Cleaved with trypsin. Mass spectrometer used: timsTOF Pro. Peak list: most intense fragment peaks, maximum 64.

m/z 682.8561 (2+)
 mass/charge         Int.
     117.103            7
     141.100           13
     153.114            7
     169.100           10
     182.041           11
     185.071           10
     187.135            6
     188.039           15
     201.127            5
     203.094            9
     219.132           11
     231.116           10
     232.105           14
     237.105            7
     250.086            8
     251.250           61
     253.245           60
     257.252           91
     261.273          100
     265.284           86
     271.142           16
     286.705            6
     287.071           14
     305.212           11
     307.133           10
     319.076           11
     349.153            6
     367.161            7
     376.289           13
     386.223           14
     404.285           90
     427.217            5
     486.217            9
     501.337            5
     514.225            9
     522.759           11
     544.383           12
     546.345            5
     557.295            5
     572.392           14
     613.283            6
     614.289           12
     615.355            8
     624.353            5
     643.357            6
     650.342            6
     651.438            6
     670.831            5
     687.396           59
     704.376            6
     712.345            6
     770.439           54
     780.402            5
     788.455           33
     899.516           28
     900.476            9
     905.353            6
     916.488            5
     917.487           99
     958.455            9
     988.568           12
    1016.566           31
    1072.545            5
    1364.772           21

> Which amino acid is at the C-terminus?
A (alanine).

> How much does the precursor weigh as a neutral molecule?
The value is 1363.698 Da, the product of (m/z − 1.00728) and 2.

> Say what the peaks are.
y2 +C[Carbamidomethyl]A 250.086, y3 +V 349.153, b1 +[TMTpro]-V 404.285, b2 +P 501.337, b4 +AD 687.396, b5 +T 788.455, b6 +E 917.487, b7 +V 1016.566, b5-H2O 770.439, a1 376.289, a3 544.383, a7 988.568, internal PADTEV 613.283

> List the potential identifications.
[TMTpro]-VPADTEVVC[Carbamidomethyl]A (almost certain)